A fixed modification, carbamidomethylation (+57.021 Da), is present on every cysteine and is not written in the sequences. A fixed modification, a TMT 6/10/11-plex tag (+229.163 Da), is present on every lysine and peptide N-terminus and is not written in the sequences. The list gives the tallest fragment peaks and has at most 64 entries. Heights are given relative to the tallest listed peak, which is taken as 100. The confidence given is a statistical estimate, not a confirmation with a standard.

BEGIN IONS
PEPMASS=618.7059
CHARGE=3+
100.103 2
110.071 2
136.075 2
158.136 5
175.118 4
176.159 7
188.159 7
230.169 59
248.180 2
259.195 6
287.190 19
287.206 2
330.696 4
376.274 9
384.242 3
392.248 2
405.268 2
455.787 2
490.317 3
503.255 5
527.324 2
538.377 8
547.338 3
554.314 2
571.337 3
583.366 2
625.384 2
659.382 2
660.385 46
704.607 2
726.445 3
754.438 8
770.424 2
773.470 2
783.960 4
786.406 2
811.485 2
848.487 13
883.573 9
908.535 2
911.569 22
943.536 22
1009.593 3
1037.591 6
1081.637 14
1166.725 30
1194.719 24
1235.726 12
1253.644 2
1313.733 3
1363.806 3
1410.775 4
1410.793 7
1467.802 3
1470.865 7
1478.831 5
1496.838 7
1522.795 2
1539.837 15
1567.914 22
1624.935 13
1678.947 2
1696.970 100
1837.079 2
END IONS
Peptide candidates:
- GPP(+15.99)GKP(+15.99)GLP(+15.99)GNK [likely, 75%]
- other [unlikely, 25%]
Fragment annotation:
- 230.169: tag ion
- 660.385: y4
- 1166.725: a8
- 1194.719: b8
- 943.536: y7
- 911.569: b5
- 1567.914: y11
- 287.190: b1
- 1081.637: b7
- 883.573: a5
- 376.274: y1
- 1470.865: y10
- 259.195: a1
- 1478.831: b11
- 330.696: y4^2+
- 547.338: y3
- 490.317: y2
- 384.242: b2
- 773.470: y5
- 811.485: int. P(+15.99)GKP(+15.99)GL
- 625.384: int. PP(+15.99)GK
- 554.314: b4

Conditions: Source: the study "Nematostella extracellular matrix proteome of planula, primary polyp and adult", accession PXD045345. This one is from Nematostella vectensis. Conditions of this sample: material: decellularized mesoglea (extracellular matrix). Proteins were proteolysed with trypsin. The mass spectrometer was Q Exactive.